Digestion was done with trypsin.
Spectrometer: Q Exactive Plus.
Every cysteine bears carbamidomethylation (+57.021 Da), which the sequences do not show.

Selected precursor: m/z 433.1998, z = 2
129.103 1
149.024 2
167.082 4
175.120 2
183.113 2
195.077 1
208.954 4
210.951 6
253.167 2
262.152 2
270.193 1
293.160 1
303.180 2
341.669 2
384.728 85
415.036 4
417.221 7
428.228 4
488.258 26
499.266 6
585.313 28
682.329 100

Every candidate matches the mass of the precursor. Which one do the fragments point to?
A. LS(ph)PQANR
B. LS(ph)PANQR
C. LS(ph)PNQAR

It is B, LS(ph)PANQR. b and y ions with a match: 4 for A, 6 for B and 4 for C.

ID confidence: secure
Peak annotations:
175.120	y1
183.113	b2-H3PO4
293.160	y5++
303.180	y2
417.221	y3
488.258	y4
585.313	y5